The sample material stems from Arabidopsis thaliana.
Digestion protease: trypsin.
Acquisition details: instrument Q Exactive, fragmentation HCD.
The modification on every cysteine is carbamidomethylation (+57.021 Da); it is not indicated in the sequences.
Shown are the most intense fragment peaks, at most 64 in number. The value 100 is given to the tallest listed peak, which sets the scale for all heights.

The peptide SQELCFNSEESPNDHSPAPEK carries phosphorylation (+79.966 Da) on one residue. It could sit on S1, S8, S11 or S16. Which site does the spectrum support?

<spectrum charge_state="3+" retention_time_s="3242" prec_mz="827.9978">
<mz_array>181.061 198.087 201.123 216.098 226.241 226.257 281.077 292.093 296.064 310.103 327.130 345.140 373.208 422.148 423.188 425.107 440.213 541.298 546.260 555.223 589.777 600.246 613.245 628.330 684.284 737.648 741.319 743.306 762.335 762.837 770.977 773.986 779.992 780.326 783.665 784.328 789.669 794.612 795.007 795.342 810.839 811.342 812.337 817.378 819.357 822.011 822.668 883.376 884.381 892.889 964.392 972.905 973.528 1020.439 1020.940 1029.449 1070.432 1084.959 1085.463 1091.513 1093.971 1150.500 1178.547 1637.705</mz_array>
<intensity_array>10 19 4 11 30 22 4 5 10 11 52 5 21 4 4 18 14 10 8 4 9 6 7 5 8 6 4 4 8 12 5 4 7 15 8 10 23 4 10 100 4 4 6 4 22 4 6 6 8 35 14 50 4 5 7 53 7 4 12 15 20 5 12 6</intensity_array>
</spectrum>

y16++ at 892.889, y17++ at 972.905 and y18++ at 1029.449 can be matched with the modification on S1, but not with it on S8. Fits S1, not S11: y16++ at 892.889, y17++ at 972.905 and y18++ at 1029.449. Evidence: y16++ at 892.889, y17++ at 972.905 and y18++ at 1029.449. Fits S1. Does not fit S16. S1 bears the modification, and the peptide is S[+79.9663]QELCFNSEESPNDHSPAPEK.

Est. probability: 99%
Annotated peaks: y3 373.21 | y5 541.30 | y6 628.33 | y10 1091.51 | y10++ 546.26 | y11 1178.55 | y11++ 589.78 | y14++ 762.34 | y15 1637.71 | y15++ 819.36 | y16++ 892.89 | y17++ 972.91 | y18++ 1029.45 | y19++ 1093.97 | b2 296.06 | b3 425.11 | y15-NH3++ 810.84 | y16-NH3++ 884.38 | y17-NH3++ 964.39 | y18-H2O++ 1020.44 | y18-NH3++ 1020.94 | y19-H2O++ 1084.96 | y19-NH3++ 1085.46 | b2-H3PO4 198.09 | b3-H3PO4 327.13 | b4-H3PO4 440.21 | b5-H3PO4 600.25 | parent-H3PO4+++ 795.34 | internal-CFN 422.15 | y14++ isotope 762.84 | y15-NH3++ isotope 811.34